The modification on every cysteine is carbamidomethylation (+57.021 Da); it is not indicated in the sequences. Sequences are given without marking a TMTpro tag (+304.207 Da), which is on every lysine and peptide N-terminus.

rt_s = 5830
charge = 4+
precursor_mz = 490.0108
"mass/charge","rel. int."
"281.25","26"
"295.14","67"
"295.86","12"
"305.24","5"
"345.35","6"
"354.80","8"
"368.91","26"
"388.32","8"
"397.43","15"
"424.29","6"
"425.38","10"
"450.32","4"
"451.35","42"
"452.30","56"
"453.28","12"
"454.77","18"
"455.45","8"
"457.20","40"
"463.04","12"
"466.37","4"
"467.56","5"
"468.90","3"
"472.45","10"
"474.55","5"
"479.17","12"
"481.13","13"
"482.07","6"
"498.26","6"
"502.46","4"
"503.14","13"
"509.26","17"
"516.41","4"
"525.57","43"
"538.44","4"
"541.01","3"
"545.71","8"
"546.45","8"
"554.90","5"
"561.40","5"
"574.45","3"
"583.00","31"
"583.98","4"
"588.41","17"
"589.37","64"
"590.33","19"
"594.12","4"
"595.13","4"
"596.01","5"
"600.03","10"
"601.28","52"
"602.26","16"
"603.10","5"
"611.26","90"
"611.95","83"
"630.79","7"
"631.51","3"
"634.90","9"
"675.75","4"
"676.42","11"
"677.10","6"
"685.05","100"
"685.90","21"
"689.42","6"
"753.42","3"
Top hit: FHFGDSLCTHK (prob. 0.99)
PTMs: only the fixed ones
Formula: C76[13C]14H135N19[15N]4O23S
Calculated mass: 1956.0173 Da
Precursor error: -1.6 ppm
Bond coverage: 9 of 10
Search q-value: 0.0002
Source protein: Mitochondrial-processing peptidase subunit beta (PMPCB, O75439)
Species: Homo sapiens
Observed mass: 1956.014 Da
Peak assignments:
| m/z | ion |
|---|---|
| 451.35 | y1 +K |
| 588.41 | y2 +H |
| 689.42 | y3 +T |
| 425.38 | y4^2 +C |
| 525.57 | y6^2 +SL |
| 583.00 | y7^2 +D |
| 611.26 | y8^2 +G |
| 685.05 | y9^2 +F |
| 457.20 | y9^3 |
| 452.30 | b1 +F |
| 589.37 | b2 +H |
| 368.91 | b3^2 +F |
| 397.43 | b4^2 +G |
| 454.77 | b5^2 +D |
| 634.90 | b8^2 +SLC |
| 424.29 | a1 |
| 561.40 | a2 |
| 295.14 | b2^2 or y2^2 |
| 453.28 | b1 isotope |
| 590.33 | b2 isotope |

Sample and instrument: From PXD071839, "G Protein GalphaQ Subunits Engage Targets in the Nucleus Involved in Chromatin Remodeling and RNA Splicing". Source organism: Homo sapiens. Sample conditions: strain: HEK293A; material: cells; extract: streptavidin pulldown of biotinylated proteins; multiplexed conditions: Galphaq(Q209L)-TurboID, Galphaq(wild type)-TurboID, TurboID-CaaX control. The protease used was trypsin. MS instrument: Orbitrap Fusion | fragmentation: CID. MS2 resolution: low (0.5 m/z tolerance).